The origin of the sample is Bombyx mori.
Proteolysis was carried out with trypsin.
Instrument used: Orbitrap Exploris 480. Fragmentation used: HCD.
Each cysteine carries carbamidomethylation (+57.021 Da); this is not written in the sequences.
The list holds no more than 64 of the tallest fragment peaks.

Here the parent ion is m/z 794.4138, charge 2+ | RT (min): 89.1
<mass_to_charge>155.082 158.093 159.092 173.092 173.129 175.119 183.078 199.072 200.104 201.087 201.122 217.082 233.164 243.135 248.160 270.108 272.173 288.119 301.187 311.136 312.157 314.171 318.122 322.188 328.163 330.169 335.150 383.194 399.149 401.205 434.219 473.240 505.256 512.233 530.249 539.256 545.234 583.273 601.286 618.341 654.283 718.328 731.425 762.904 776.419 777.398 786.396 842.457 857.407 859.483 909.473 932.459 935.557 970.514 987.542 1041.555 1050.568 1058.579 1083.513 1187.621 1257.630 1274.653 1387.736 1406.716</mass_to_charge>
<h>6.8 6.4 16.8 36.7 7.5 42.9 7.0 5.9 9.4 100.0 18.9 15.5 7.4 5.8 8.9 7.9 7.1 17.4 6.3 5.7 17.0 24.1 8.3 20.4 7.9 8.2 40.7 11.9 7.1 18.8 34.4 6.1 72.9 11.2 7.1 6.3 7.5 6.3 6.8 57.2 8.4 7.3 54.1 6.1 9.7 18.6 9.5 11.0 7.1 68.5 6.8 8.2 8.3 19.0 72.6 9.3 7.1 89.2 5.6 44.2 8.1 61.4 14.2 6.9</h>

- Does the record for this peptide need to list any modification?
  No modifications to list.

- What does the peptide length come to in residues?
  14 residues.

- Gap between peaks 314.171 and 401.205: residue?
  The gap amounts to 87.034; the matching residue is serine (S) at residue mass 87.032.

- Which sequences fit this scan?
  AELSEAQQLLAVCR (99%)

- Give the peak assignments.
  y1 175.119
y2 335.150
y3 434.219
y4 505.256
y5 618.341
y6 731.425
y7 859.483
y8 987.542
y9 1058.579
y10 1187.621
y11 1274.653
y12 1387.736
b2 201.087
b3 314.171
b4 401.205
b5 530.249
b6 601.286
b8 857.407
y1-NH3 158.093
y2-NH3 318.122
y7-NH3 842.457
y8-NH3 970.514
y9-NH3 1041.555
y11-NH3 1257.630
b2-H2O 183.078
b4-H2O 383.194
b5-H2O 512.233
b6-H2O 583.273
a2 173.092
int(LS-CO) 173.129
int(SE-H2O) 199.072
int(AQ) 200.104
int(LS) 201.122
int(SE) 217.082
int(EL) 243.135
int(SEA-H2O) 270.108
int(SEA) 288.119
int(ELS-H2O) 312.157
int(AQQ) 328.163
int(ELS) 330.169

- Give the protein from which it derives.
  Coatomer subunit alpha (100379186, A0A8R2M7A2), residues 1055 to 1068; number of other genes with the same peptide: 1.

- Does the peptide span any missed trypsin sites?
  Zero missed sites.

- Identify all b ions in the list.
  b2, b3, b4, b5, b6 and b8.